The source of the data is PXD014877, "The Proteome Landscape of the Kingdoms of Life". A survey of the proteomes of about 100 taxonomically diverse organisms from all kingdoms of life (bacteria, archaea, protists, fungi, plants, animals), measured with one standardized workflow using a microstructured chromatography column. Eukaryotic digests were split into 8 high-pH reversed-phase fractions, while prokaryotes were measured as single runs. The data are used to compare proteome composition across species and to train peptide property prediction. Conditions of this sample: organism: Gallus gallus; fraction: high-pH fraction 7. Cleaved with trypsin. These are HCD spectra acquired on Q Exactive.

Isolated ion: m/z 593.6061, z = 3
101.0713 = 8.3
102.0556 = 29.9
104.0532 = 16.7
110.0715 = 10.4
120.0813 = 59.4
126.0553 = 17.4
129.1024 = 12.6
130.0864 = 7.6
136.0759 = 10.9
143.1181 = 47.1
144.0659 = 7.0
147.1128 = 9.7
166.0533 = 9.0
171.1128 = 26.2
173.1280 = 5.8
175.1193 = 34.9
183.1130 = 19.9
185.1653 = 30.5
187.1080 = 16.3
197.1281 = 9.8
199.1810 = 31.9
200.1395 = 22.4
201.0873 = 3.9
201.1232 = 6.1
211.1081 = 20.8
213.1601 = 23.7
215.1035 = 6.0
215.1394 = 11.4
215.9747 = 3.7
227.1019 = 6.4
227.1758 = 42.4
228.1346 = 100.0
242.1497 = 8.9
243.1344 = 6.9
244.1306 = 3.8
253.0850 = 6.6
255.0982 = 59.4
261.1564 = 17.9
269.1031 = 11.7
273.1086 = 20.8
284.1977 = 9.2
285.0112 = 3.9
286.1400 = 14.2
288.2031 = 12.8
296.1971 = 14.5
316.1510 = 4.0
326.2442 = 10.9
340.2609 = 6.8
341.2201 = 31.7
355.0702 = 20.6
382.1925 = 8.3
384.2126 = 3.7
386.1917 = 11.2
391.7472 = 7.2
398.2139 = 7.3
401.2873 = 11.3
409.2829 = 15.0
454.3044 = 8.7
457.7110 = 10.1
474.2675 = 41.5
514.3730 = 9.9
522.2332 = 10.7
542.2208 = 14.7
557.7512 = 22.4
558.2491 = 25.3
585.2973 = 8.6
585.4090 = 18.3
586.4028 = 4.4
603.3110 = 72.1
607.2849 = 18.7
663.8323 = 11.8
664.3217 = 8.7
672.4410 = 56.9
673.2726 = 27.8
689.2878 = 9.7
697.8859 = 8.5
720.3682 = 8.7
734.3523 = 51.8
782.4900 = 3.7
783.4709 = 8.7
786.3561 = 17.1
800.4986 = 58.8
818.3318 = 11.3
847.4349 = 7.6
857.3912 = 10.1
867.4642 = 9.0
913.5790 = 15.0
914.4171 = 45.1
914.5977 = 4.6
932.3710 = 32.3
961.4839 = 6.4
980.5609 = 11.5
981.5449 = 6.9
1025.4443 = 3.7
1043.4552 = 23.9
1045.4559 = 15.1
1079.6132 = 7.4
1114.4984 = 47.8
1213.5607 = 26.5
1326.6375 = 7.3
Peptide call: MHLC[+57.0215]FENLMEGIER, probability 0.99
Modifications: carbamidomethylation on C4
Formula: C75H119N21O23S3
Theoretical neutral mass: 1777.7950 Da
Matched intensity: 27%
Cleavages seen: 10 of 13
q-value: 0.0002
Termini: one end was not made by the enzyme
Annotated peaks:
ion	m/z
y1 +R	175.1193
y4 +GIE	474.2675
y5 +E	603.3110
y6 +M	734.3523
y7 +L	847.4349
y8 +N	961.4839
b2 +MH	269.1031
b3 +L	382.1925
b4 +C[+57.0215]	542.2208
b5 +F	689.2878
b6 +E	818.3318
b7 +N	932.3710
b8 +L	1045.4559
y5-H2O	585.2973
b11-NH3^2	673.2726
HLC[+57.0215]F internal	558.2491
immonium E	102.0556
immonium M	104.0532
immonium H	110.0715
immonium F	120.0813